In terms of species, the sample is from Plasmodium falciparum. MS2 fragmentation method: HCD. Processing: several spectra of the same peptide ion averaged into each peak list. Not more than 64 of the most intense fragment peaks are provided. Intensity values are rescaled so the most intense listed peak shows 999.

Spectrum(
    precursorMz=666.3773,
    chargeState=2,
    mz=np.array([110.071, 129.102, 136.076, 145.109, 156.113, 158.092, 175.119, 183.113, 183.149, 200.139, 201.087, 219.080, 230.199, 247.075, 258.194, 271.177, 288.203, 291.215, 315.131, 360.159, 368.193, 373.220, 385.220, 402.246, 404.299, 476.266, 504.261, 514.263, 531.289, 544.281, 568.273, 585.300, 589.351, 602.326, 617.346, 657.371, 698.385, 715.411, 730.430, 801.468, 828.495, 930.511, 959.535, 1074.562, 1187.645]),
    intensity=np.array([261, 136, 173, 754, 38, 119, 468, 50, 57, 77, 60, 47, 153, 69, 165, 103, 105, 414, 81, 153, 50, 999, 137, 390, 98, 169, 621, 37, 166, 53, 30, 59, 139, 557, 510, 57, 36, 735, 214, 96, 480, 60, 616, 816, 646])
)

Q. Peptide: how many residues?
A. Residue count: 10.

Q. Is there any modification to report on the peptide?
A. Yes. What should be reported: an iTRAQ 4-plex tag on the N-terminus.

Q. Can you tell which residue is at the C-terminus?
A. That is arginine (R).

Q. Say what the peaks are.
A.
175.119: y1
288.203: y2
402.246: y3
531.289: y4
602.326: y5
715.411: y6
828.495: y7
959.535: y8
1074.562: y9
258.194: b1
373.220: b2
504.261: b3
617.346: b4
730.430: b5
801.468: b6
930.511: b7
158.092: y1-NH3
271.177: y2-NH3
385.220: y3-NH3
514.263: y4-NH3
585.300: y5-NH3
698.385: y6-NH3
230.199: a1
476.266: a3
589.351: a4
657.371: precursor-H2O^2
201.087: int. AE
219.080: int. DM-CO
247.075: int. DM
315.131: int. AEN
360.159: int. DML
145.109: cleaved tag

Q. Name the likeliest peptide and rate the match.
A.
- (+144.10)-IDMLLAENLR [near certain]

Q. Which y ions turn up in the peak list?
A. y1, y2, y3, y4, y5, y6, y7, y8 and y9.